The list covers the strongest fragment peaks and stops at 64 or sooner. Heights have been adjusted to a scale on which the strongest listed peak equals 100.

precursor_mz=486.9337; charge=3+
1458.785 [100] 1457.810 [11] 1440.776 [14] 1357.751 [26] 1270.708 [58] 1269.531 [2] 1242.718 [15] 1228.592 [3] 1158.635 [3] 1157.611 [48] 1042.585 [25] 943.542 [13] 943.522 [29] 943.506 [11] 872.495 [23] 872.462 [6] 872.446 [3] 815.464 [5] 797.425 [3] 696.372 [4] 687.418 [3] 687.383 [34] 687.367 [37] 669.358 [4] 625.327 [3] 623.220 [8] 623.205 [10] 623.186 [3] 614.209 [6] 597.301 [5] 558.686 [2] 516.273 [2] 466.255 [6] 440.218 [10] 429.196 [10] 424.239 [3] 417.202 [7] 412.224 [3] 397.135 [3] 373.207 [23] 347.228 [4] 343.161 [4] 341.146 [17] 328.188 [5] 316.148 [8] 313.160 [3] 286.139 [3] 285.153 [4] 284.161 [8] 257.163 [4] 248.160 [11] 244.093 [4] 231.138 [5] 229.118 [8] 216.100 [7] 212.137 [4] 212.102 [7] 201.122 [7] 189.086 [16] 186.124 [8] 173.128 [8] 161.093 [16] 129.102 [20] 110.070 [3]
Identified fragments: [(248.16, "y2 +TK"), (347.23, "y3 +V"), (687.37, "y6 +PNE"), (815.46, "y7 +K"), (872.50, "y8 +G"), (943.52, "y9 +A"), (1042.59, "y10 +V"), (1157.61, "y11 +D"), (1270.71, "y12 +I"), (424.24, "y12(3+)"), (1357.75, "y13 +S"), (189.09, "b2 +TS"), (417.20, "b4 +ID"), (516.27, "b5 +V"), (129.10, "y1-H2O"), (231.14, "y2-NH3"), (669.36, "y6-H2O"), (284.16, "b3-H2O"), (597.30, "b12-H2O(2+)"), (161.09, "a2"), (1458.79, "precursor"), (173.13, "int SI-CO"), (186.12, "int GK"), (201.12, "int SI"), (212.10, "int PN"), (216.10, "int NE-CO"), (229.12, "int ID"), (244.09, "int NE"), (257.16, "int AGK"), (286.14, "int DVA"), (316.15, "int SID"), (328.19, "int IDV"), (341.15, "int PNE"), (343.16, "int NEV"), (440.22, "int PNEV")]
Proposed sequence: TSIDVAGKPNEVTK
Match probability: 0.99
Chemical formula: C62H107N17O23
Intensity explained: 72%
Bond coverage: 10 of 13
Organism: Homo sapiens
Precursor neutral mass: 1457.779 Da
Order taken from the database: P9-E11, T13-K14

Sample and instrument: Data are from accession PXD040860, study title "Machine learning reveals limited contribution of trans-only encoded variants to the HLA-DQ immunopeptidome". Origin (species): Homo sapiens. Sample details: run type: fraction series; strain: IHW09090; material: HLA-homozygous B lymphoblastoid cells; medium: RPMI with 15% fetal bovine serum and sodium pyruvate; extract: HLA-DQ-bound peptides (SPVL3 antibody affinity eluate); fraction: RP-HPLC fraction 16. Take into account that no protease digestion was applied to these peptides. Spectrometer: TripleTOF 5600.